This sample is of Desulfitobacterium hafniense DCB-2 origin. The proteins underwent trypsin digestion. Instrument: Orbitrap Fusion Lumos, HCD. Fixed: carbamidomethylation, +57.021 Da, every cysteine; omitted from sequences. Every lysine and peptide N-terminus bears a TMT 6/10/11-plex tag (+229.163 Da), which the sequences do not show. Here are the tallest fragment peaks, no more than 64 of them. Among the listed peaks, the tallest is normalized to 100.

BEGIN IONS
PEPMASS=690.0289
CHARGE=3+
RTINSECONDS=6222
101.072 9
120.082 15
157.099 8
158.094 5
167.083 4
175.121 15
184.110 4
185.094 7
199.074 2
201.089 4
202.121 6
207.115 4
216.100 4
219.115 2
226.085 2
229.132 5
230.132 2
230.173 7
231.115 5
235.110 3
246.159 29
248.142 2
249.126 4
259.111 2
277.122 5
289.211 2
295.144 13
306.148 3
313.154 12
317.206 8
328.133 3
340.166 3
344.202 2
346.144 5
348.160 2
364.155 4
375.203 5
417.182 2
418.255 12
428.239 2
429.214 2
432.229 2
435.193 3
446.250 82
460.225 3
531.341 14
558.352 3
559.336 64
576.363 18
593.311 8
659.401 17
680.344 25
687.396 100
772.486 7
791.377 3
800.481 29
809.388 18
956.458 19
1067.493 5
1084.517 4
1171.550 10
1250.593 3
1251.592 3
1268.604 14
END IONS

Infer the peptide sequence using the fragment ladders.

The neutral mass of the precursor (m/z 690.0289, 3+) is 2067.065 Da.

y ions, from the C-terminus, starting at water plus a proton (19.018):
y1 175.121: +156.103 = R
y2 246.159: +71.038 = A
y3 375.203: +129.044 = E
y5 593.311: +218.108 = possibly A + F (order not shown)
y6 680.344: +87.033 = S
y7 809.388: +129.044 = E
y8 956.458: +147.070 = F
y9 1084.517: +128.059 = Q
y10 1171.550: +87.033 = S
y11 1268.604: +97.054 = P
MH+ minus the last y ion: 799.47 = residues left unassigned

b ladder from the N-terminus, baseline proton = 1.007:
b1 317.206: +316.199 = S with the terminal +229.16
b2 446.250: +129.044 = E
b3 559.336: +113.086 = L/I
b4 687.396: +128.060 = Q
b5 800.481: +113.085 = L/I

Sequence with mass gaps: SELQLPSQFES[218.108]EAR. L is written for L/I.

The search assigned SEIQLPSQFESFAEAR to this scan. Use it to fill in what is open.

The gap of 218.108 is FA, calculated 218.106.
Peptide mass: 2067.048 Da (calculated).

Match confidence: 99%
Annotated peaks:
101.072	imm(Q)
120.082	imm(F)
157.099	PS-CO internal
158.094	y1-NH3
167.083	PS-H2O internal
175.121	y1
185.094	PS internal
201.089	AE internal
207.115	SF-CO internal
216.100	SQ internal
219.115	FA internal
229.132	y2-NH3
230.173	intact tag
235.110	SF internal
246.159	y2
249.126	FE-CO internal
259.111	FE-H2O internal
277.122	FE internal
289.211	a1
295.144	PSQ-H2O internal
306.148	SFA internal
313.154	PSQ internal
317.206	b1
346.144	FES-H2O internal
348.160	FAE internal
364.155	FES internal
375.203	y3
418.255	a2
428.239	b2-H2O
429.214	y4-NH3
435.193	ESFA internal
446.250	b2
460.225	PSQF internal
531.341	a3
559.336	b3
593.311	y5
659.401	a4
680.344	y6
687.396	b4
772.486	a5
791.377	y7-H2O
800.481	b5
809.388	y7
956.458	y8
1067.493	y9-NH3
1084.517	y9
1171.550	y10
1250.593	y11-H2O
1251.592	y11-H2O+i
1268.604	y11